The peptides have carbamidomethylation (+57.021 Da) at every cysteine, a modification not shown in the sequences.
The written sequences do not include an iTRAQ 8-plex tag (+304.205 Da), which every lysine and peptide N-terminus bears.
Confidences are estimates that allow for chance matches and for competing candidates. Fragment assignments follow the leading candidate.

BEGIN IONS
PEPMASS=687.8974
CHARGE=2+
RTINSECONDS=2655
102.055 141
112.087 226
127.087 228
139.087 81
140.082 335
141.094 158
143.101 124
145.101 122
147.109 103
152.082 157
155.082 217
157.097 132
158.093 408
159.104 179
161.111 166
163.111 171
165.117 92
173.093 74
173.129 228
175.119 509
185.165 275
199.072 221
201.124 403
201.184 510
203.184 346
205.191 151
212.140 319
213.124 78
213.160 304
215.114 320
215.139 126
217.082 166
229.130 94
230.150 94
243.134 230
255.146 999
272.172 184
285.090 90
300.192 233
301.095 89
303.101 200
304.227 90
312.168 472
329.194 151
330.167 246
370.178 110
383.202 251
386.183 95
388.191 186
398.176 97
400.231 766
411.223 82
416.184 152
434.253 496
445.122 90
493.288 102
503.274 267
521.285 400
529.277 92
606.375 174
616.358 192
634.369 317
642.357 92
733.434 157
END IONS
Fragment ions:
175.119,y1 +R
272.172,y2 +P
329.194,y3 +G
400.231,y4 +A
529.277,y5 +E
642.357,y6 +L
434.253,b1 +E
521.285,b2 +S
634.369,b3 +L
733.434,b4 +V
158.093,y1-17
255.146,y2-17
312.168,y3-17
383.202,y4-17
503.274,b2-18
616.358,b3-18
493.288,a2
606.375,a3
127.087,GP-28 internal
155.082,GP internal
173.129,SL-28 internal
185.165,LV-28 internal
201.124,SL internal
213.160,LV internal
215.139,LE-28 internal
243.134,LE internal
300.192,SLV internal
102.055,imm. E
112.087,imm. R-17
Suggested sequence: ESLVLEAGPR (0.99)
Monoisotopic mass: 1373.7821 Da
Precursor error: -1.4 ppm
Intensity explained: 60%
Precursor neutral mass: 1373.780 Da

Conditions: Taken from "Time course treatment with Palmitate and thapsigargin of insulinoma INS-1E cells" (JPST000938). The sample comes from Rattus rattus. Sample conditions: material: INS-1E insulinoma cells; strain: INS-1E. Protein cleavage by trypsin. Spectra were acquired by HCD fragmentation; the instrument was LTQ Orbitrap Velos.